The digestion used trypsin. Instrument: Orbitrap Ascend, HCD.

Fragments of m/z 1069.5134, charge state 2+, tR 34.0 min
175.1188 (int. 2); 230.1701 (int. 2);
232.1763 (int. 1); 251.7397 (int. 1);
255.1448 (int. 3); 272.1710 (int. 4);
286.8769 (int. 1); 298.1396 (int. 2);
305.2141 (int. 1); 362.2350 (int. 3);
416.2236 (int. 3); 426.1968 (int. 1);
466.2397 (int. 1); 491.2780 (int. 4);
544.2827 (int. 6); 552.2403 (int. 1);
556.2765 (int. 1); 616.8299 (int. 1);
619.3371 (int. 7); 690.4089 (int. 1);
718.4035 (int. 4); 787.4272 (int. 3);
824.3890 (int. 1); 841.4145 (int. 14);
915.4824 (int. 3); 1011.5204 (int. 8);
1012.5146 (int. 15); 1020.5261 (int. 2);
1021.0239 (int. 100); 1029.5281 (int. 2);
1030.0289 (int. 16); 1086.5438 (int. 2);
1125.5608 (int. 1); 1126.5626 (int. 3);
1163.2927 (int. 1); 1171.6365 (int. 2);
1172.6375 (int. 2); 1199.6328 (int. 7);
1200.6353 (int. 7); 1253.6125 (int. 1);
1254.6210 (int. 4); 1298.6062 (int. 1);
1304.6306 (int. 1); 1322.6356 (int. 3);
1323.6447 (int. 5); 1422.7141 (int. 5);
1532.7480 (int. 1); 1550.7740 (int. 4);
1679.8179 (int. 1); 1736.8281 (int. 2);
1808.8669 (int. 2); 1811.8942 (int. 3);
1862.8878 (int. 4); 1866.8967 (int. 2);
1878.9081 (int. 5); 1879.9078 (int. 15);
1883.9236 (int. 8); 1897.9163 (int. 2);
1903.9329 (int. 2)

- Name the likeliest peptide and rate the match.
  (+304.21)-GEQVS(+79.97)QNGLPAEQGSPR [0.99]

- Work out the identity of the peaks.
  y1 = 175.1188 | y2-NH3 = 255.1448 | y2 = 272.1710 | internal PAE = 298.1396 | cleaved tag = 305.2141 | b1 = 362.2350 | y4 = 416.2236 | internal PAEQ = 426.1968 | b2 = 491.2780 | y5 = 544.2827 | b3 = 619.3371 | a4 = 690.4089 | b4 = 718.4035 | b5-H3PO4 = 787.4272 | y8 = 841.4145 | b6-H3PO4 = 915.4824 | y10 = 1011.5204 | precursor-H3PO4(2+) = 1020.5261 | b7-H3PO4 = 1029.5281 | b8-H3PO4 = 1086.5438 | y11 = 1125.5608 | b9-H3PO4 = 1199.6328 | b9-H3PO4+i = 1200.6353 | y12 = 1253.6125 | y13-H3PO4 = 1322.6356 | y13-H3PO4+i = 1323.6447

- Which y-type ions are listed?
  y1, y2, y4, y5, y8, y10, y11 and y12.

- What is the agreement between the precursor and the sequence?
  The m/z calculates to 1069.5136, so the error is -0.1 ppm.

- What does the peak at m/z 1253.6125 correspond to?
  The peak at m/z 1253.6125 is assigned to y12, which represents the last 12 residues (QNGLPAEQGSPR), charge 1+.